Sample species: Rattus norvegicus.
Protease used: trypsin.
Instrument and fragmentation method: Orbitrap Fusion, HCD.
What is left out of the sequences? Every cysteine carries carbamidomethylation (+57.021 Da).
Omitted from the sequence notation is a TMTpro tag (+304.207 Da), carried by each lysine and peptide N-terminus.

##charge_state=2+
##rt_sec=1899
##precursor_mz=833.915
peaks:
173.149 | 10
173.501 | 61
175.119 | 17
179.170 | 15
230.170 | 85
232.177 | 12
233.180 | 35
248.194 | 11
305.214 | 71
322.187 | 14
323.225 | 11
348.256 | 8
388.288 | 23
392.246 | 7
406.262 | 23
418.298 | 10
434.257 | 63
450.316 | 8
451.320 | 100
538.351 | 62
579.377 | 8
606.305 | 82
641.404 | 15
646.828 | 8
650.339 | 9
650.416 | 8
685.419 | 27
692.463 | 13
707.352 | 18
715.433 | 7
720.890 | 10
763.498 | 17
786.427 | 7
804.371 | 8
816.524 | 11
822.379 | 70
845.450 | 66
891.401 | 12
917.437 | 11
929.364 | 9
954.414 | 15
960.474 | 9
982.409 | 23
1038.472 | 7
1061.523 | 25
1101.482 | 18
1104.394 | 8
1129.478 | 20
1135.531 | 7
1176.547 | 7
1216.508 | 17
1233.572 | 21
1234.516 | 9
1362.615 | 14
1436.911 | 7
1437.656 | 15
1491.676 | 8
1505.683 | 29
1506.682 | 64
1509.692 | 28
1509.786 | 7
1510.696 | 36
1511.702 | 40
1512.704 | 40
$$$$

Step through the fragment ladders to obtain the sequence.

Precursor at m/z 833.915 and 2+, hence neutral mass 1665.815 Da.

Here is the y series, read from the C-terminus and starting from water plus a proton (19.018):
y1 451.320: +432.302 = K(+304.21)
y2 538.351: +87.031 = S
y3 685.419: +147.068 = F
y4 845.450: +160.031 = C(+57.02)
y5 960.474: +115.024 = D
y6 1061.523: +101.049 = T
y7 1176.547: +115.024 = D
y8 1233.572: +57.025 = G
Remainder from the last y ion to MH+: 433.25 = E with the terminal +304.21

b series, N-terminal end first, starting from the mass of a proton (1.007):
b1 434.257: +433.250 = E with the terminal +304.21
b3 606.305: +172.048 = perhaps D + G (order unknown)
b4 707.352: +101.047 = T
b5 822.379: +115.027 = D
b6 982.409: +160.030 = C(+57.02)
b7 1129.478: +147.069 = F
b8 1216.508: +87.030 = S
Difference between MH+ less water and the last b ion: 432.30 = K(+304.21)

EGDTDCFSK matches; calculated mass 1665.817 Da.

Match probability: 0.99
Fragment assignments:
tag ion	305.214
a1	406.262
b1	434.257
y1	451.320
y2	538.351
b3	606.305
y3	685.419
b4	707.352
b5-H2O	804.371
b5	822.379
y4	845.450
a6	954.414
y5	960.474
b6	982.409
y6	1061.523
a7	1101.482
b7	1129.478
y7	1176.547
b8	1216.508
y8	1233.572